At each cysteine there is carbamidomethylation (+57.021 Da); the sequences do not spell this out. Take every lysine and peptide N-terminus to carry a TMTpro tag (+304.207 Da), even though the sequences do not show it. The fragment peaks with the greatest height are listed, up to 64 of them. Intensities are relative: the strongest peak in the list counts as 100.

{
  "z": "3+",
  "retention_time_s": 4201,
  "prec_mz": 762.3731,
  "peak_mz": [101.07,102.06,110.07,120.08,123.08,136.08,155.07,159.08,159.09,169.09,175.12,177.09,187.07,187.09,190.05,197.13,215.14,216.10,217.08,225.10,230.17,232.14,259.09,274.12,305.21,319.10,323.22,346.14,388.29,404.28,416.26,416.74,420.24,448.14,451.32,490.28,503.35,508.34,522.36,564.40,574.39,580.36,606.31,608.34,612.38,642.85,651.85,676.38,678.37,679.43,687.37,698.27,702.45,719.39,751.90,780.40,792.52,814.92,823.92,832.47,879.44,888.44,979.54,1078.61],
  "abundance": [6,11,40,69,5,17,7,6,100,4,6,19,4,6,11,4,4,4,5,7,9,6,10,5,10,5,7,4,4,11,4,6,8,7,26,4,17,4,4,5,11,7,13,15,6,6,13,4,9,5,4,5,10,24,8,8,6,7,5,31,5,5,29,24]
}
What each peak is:
ion	m/z
y2	177.09
b1	420.24
b3	606.31
b4	719.39
b5	832.47
b6	979.54
b7	1078.61
b8^2	608.34
b9^2	651.85
b10^2	687.37
b11^2	751.90
b12^2	780.40
b13^2	823.92
b14^2	888.44
y2-H2O	159.08
b9-H2O^2	642.85
b10-H2O^2	678.37
b13-H2O^2	814.92
b14-H2O^2	879.44
int. GE	187.07
int. SE	217.08
int. HS	225.10
int. WS	274.12
imm. E	102.06
imm. H	110.07
imm. F	120.08
imm. W	159.09
intact tag	305.21
Candidates, best first:
- DGELLFVHSAEGSEFWSA - almost certain
Chemical formula: C98[13C]7H150N22[15N]2O33
Theoretical neutral mass: 2284.0973 Da
Error: +0.1 ppm
Explained intensity: 66%
Cleavages seen: 14 of 17
Protein: Calpain-2 catalytic subunit (CAPN2, P17655)
Position in protein: 162-179
Order not fixed by the main ion series: G2-E3, F15-W16, S17-A18

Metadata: Species of origin: Homo sapiens. Recorded for this sample: strain: PC3; fraction: 5. Peptides were generated by digestion with trypsin. Acquisition: HCD on Q Exactive.